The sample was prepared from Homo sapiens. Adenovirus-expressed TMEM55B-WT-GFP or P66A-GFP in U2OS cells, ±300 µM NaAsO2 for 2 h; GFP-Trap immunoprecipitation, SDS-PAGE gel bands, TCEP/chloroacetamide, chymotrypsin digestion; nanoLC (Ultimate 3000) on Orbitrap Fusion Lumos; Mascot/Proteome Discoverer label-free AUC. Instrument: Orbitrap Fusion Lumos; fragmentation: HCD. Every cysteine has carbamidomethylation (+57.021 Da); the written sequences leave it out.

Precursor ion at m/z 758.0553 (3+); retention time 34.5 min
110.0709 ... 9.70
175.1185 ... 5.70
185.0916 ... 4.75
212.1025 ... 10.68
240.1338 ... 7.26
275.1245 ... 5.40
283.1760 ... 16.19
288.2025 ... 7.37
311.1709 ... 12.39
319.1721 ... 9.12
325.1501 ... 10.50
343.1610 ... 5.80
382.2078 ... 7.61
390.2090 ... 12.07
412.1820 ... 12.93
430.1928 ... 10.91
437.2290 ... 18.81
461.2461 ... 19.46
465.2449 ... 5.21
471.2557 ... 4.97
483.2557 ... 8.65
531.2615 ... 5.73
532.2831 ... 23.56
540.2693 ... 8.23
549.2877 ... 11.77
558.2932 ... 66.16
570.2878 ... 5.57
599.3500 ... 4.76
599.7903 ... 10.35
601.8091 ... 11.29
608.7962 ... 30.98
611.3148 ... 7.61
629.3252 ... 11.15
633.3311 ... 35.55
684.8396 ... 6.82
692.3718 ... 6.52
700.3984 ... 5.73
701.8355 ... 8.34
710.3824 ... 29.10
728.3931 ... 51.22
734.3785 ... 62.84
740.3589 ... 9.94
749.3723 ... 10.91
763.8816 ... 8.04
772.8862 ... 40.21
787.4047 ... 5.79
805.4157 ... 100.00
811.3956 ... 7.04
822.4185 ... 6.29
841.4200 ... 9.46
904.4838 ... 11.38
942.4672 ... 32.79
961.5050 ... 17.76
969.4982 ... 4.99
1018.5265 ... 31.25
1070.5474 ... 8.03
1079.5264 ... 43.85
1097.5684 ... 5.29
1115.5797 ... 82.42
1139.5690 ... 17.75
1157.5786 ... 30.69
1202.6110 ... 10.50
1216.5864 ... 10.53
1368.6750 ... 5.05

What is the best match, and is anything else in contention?
EKGSVGAVPSGTSPGGVATTAAAGSR
Estimated confidence: 0.99

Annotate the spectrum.
175.1185 y1
319.1721 y3
390.2090 y4
461.2461 y5
532.2831 y6
633.3311 y7
734.3785 y8
805.4157 y9
904.4838 y10
961.5050 y11
1018.5265 y12
1115.5797 y13
1202.6110 y14
601.8091 y14++
772.8862 y18++
822.4185 y19++
558.2932 b6
629.3252 b7
728.3931 b8
969.4982 b11
1070.5474 b12
1157.5786 b13
1368.6750 b16
684.8396 b16++
787.4047 y9-H2O
1097.5684 y13-H2O
549.2877 y13-H2O++
763.8816 y18-H2O++
240.1338 b2-H2O
483.2557 b5-H2O
611.3148 b7-H2O
710.3824 b8-H2O
1139.5690 b13-H2O
570.2878 b13-H2O++
700.3984 a8
185.0916 int(PS)
212.1025 int(PGG)
311.1709 int(PGGV)
343.1610 int(PSGT)
382.2078 int(PGGVA)
430.1928 int(PSGTS)